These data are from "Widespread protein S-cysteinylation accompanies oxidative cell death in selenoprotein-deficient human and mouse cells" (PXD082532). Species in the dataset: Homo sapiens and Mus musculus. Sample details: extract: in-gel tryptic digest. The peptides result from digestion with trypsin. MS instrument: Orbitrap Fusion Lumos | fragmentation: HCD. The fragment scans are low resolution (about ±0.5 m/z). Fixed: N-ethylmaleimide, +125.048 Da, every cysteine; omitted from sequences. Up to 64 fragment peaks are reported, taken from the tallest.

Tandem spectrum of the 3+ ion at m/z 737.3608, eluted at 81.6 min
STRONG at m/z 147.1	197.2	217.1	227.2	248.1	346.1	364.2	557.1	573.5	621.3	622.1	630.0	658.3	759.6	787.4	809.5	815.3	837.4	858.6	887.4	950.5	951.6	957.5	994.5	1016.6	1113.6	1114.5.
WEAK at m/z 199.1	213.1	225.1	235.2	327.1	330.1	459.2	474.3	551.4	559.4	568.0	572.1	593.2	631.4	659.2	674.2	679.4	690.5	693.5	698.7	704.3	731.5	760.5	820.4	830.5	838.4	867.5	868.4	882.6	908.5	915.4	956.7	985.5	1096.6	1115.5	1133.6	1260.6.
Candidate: FSELPTQM(+15.99)FPEGATPAEITK
Match confidence: almost certain
Alternative assignments: none
PTMs: oxidation on M8
Molecular formula: C99H152N22O33S
Calculated monoisotopic mass: 2209.0613 Da
Precursor error: -0.3 ppm
Taxon: Homo sapiens
Residues the ladder does not order: F1-S2, P5-Q7, P15-I18
Interpreted peaks: 147.1 = y1, 248.1 = y2, 658.3 = y6, 759.6 = y7, 830.5 = y8, 887.4 = y9, 1016.6 = y10, 1113.6 = y11, 557.1 = y11^2, 1260.6 = y12, 704.3 = y13^2, 867.5 = y16^2, 235.2 = b2, 364.2 = b3, 950.5 = b8, 217.1 = b2-H2O, 346.1 = b3-H2O, 459.2 = b4-H2O, 731.5 = parent-H2O^3, 659.2 = y6 isotope, 951.6 = b8 isotope, 1114.5 = y11 isotope